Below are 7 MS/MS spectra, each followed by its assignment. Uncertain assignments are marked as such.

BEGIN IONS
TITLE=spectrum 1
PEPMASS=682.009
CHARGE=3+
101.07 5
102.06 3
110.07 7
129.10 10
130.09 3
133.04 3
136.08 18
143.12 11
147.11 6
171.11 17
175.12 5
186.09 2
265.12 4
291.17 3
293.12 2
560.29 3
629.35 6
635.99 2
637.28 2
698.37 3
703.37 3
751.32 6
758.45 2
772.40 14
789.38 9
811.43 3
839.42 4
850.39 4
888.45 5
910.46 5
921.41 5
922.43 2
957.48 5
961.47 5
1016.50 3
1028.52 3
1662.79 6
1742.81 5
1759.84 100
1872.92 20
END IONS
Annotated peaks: 175.12 -> y1 | 637.28 -> y5 | 751.32 -> y6 | 850.39 -> y7 | 921.41 -> y8 | 1662.79 -> y14 | 1759.84 -> y15 | 1872.92 -> y16 | 171.11 -> b2 | 1016.50 -> y9-18 | 1742.81 -> y15-17 | 143.12 -> a2 | 101.07 -> immonium Q | 133.04 -> immonium C(cam)
Candidate: AVLPC(+57.02)RPQSIAVNC(+57.02)NSTR picked at isotope +1
ID confidence: 85%
Molecular formula: C83H143N29O27S2
Measured neutral mass: 2043.005 Da (M+1 peak)

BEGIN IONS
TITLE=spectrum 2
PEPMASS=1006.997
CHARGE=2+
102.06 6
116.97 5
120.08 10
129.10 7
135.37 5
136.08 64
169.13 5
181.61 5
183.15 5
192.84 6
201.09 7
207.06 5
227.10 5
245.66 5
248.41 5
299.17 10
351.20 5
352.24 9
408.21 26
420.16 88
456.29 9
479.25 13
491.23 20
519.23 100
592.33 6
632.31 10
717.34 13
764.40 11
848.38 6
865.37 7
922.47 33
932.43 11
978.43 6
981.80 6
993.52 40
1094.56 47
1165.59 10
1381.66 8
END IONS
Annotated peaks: 408.21 -> y4 | 479.25 -> y5 | 592.33 -> y6 | 764.40 -> y8 | 922.47 -> y10 | 993.52 -> y11 | 1094.56 -> y12 | 1165.59 -> y13 | 1381.66 -> y15 | 420.16 -> b3 | 519.23 -> b4 | 632.31 -> b5 | 848.38 -> b7 | 129.10 -> y1-18 | 136.08 -> immonium Y
Candidate: C(+39.99)LYVLDTATASAATIASSSK
ID confidence: 70%
Measured neutral mass: 2011.979 Da

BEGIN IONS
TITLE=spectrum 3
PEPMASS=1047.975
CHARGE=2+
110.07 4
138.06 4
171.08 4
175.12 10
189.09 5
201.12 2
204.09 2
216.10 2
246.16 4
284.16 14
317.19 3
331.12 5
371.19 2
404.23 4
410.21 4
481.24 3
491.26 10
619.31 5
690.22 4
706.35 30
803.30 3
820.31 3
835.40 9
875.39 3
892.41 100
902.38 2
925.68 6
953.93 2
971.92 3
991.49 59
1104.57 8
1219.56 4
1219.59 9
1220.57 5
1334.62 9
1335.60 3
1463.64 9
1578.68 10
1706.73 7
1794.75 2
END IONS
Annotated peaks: 175.12 -> y1 | 246.16 -> y2 | 317.19 -> y3 | 404.23 -> y4 | 491.26 -> y5 | 619.31 -> y6 | 706.35 -> y7 | 835.40 -> y8 | 892.41 -> y9 | 991.49 -> y10 | 1104.57 -> y11 | 1219.59 -> y12 | 1334.62 -> y13 | 1463.64 -> y14 | 1578.68 -> y15 | 1706.73 -> y17 | 953.93 -> y19^2 | 189.09 -> b2 | 875.39 -> y9-17 | 171.08 -> b2-18 | 284.16 -> b3-18 | 371.19 -> b4-18 | 201.12 -> int. LS | 216.10 -> int. SQ | 331.12 -> int. SGAD
Candidate: STLSGADEDDIVGESQSSAAR
ID confidence: 75%
Measured neutral mass: 2093.935 Da

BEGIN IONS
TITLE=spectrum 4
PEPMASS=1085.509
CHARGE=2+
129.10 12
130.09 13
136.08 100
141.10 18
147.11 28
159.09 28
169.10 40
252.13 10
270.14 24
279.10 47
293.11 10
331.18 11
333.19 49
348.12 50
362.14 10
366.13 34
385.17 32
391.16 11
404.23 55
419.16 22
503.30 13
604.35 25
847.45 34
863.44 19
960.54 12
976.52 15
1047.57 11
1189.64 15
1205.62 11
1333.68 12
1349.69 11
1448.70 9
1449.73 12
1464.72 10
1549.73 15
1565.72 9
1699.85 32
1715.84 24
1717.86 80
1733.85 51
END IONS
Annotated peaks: none
Candidate: not identified
Measured neutral mass: 2169.003 Da

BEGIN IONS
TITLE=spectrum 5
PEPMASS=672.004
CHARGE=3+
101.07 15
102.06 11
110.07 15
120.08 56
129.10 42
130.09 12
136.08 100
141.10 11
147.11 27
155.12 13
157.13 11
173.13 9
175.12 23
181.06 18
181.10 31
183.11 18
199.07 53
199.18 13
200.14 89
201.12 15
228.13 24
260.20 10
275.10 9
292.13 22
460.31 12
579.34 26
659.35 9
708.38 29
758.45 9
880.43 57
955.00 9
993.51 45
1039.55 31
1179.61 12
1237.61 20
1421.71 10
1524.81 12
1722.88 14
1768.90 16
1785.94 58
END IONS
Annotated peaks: 175.12 -> y1 | 579.34 -> y4 | 708.38 -> y5 | 880.43 -> y7 | 993.51 -> y8 | 1179.61 -> y10 | 1421.71 -> y12 | 1722.88 -> y15 | 292.13 -> b2 | 275.10 -> b2-17 | 101.07 -> immonium Q | 102.06 -> immonium E | 110.07 -> immonium H | 136.08 -> immonium Y
Candidate: YQSLTNQSVLGDEPH(+57.02)LR
ID confidence: 70%
Measured neutral mass: 2012.990 Da

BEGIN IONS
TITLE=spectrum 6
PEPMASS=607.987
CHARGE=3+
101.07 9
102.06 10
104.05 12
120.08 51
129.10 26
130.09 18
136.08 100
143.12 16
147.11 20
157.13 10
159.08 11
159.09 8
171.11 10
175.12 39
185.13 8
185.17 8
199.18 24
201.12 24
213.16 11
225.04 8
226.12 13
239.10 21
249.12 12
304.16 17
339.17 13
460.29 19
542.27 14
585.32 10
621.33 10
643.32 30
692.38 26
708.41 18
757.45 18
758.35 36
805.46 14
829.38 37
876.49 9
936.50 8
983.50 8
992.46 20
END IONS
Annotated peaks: 175.12 -> y1 | 542.27 -> y4 | 643.32 -> y5 | 758.35 -> y6 | 829.38 -> y7 | 992.46 -> y8 | 585.32 -> b6-18 | 185.17 -> int. VL-28 | 213.16 -> int. VL | 120.08 -> immonium F | 136.08 -> immonium Y
Candidate: TTTSVLILYADTYFGR picked at isotope +1
ID confidence: 90%
Molecular formula: C84H129N19O26
Measured neutral mass: 1820.939 Da (M+1 peak)

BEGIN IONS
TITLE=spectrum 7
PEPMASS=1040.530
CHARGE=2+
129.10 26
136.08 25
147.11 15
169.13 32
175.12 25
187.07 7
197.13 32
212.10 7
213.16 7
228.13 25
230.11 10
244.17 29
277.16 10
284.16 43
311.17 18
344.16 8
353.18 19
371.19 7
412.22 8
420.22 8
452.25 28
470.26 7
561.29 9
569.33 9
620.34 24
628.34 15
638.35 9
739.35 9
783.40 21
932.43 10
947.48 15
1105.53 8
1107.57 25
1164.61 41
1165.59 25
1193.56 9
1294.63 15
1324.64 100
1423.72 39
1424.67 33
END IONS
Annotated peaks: 175.12 -> y1 | 420.22 -> y4 | 620.34 -> y6 | 783.40 -> y7 | 1107.57 -> y10 | 1164.61 -> y11 | 1324.64 -> y12 | 1423.72 -> y13 | 284.16 -> b3 | 470.26 -> b5 | 452.25 -> b5-18 | 638.35 -> b7-18 | 1165.59 -> b12-18 | 169.13 -> int. VP-28 | 197.13 -> int. VP | 212.10 -> int. PN | 228.13 -> int. NI | 277.16 -> int. IY | 371.19 -> int. PVSS | 569.33 -> int. PVSSVV | 136.08 -> immonium Y
Candidate: SVPVSSVVC(+57.02)GPNIYSLTGSR picked at isotope +1
ID confidence: 95%
Molecular formula: C89H147N25O30S
Measured neutral mass: 2079.045 Da (M+1 peak)

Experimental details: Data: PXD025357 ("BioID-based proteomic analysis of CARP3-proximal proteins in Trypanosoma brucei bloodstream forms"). The sample was prepared from Trypanosoma brucei. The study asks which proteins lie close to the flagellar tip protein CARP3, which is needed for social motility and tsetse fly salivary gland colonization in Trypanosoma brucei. Enzyme: trypsin. Source instrument: Q Exactive. These are deconvoluted peaks, so an ion of higher charge, the precursor included, can appear at its 1+ m/z.